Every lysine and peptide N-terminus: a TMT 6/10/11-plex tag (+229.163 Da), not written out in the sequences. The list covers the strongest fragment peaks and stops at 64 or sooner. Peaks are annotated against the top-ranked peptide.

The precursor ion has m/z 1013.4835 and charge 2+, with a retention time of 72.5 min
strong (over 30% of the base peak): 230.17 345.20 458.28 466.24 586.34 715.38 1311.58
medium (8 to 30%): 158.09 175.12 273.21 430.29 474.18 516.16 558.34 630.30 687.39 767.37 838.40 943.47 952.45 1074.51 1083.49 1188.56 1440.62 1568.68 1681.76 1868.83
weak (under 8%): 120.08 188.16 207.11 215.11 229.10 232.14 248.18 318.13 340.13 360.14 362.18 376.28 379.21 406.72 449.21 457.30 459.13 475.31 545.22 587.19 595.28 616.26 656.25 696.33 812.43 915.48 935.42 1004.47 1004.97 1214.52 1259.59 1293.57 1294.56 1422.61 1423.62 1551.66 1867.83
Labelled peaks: y1 at 175.12; y2 at 232.14; y3 at 379.21; y4 at 466.24; y5 at 595.28; y6 at 696.33; y7 at 767.37; y8 at 838.40; y9 at 952.45; y10 at 1083.49; y11 at 1214.52; y12 at 1311.58; y13 at 1440.62; y14 at 1568.68; y15 at 1681.76; b1 at 345.20; b2 at 458.28; b3 at 586.34; b4 at 715.38; b5 at 812.43; b6 at 943.47; b7 at 1074.51; b8 at 1188.56; b9 at 1259.59; y1-NH3 at 158.09; y2-NH3 at 215.11; y3-NH3 at 362.18; y4-NH3 at 449.21; y9-NH3 at 935.42; y12-H2O at 1293.57; y12-NH3 at 1294.56; y13-H2O at 1422.61; y14-NH3 at 1551.66; a2 at 430.29; a3 at 558.34; a4 at 687.39; a6 at 915.48; precursor-H2O^2+ at 1004.47; precursor-NH3^2+ at 1004.97; int PM at 229.10; int TES at 318.13; int PMM at 360.14; int PMMN at 474.18; int PMMNA at 545.22; int PMMNAA at 616.26; Imm-F at 120.08; whole tag at 230.17; y13-H2O 13C at 1423.62
Assignment: DIQEPMMNAATESFGR [99%]
Molecular formula: C82[13C]4H137N22[15N]O29S2; Calculated monoisotopic mass: 2024.9499 Da; Mass error: +1.3 ppm; Share of listed intensity explained: 88%; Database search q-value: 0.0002; Species: Drosophila melanogaster

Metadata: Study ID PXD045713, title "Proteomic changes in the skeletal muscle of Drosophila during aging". The sample was obtained from Drosophila melanogaster. Sample conditions: run type: fraction series; strain: w1118; material: thorax (skeletal muscle), male; mixed conditions: age 1 week and 8 weeks; fraction: 9. Proteolysis: trypsin. The mass spectrometer used was Orbitrap Fusion, with HCD as the fragmentation method.